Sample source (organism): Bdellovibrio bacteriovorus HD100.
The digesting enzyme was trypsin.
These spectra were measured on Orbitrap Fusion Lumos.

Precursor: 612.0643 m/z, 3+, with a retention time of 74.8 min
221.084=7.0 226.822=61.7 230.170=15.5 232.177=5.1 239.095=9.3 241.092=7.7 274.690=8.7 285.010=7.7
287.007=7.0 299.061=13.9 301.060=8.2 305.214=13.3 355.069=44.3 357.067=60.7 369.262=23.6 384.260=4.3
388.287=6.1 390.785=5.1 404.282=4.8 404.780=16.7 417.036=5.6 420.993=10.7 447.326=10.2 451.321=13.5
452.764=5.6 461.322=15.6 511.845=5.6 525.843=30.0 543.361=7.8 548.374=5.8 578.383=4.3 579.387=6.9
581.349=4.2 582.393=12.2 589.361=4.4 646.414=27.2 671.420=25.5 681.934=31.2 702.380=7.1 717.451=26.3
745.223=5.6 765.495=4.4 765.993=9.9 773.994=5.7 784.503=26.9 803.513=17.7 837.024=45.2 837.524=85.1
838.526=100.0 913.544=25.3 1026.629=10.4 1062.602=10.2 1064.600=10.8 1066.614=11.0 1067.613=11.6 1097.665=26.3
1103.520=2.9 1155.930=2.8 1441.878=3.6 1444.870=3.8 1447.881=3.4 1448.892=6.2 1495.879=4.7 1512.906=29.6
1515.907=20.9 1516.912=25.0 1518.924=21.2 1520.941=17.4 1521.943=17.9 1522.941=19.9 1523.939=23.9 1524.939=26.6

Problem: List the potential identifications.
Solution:
1. (tmtpro)-K(tmtpro)AIEIGAAALIR	almost certain, 99%

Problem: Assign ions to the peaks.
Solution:
y5	543.361
y7 +GA	671.420
y8 +I	784.503
y9 +E	913.544
y10 +I	1026.629
y11 +A	1097.665
b1(2+) +(tmtpro)-K(tmtpro)	369.262
b2(2+) +A	404.780
b3(2+) +I	461.322
b4(2+) +E	525.843
b7(2+) +IGA	646.414
b8(2+) +A	681.934
b9(2+) +A	717.451
b10(2+) +L	773.994
y3-NH3	384.260
tag ion	305.214

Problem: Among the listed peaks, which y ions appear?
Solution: y5, y7, y8, y9, y10 and y11.

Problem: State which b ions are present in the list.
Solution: b1, b2, b3, b4, b7, b8, b9 and b10.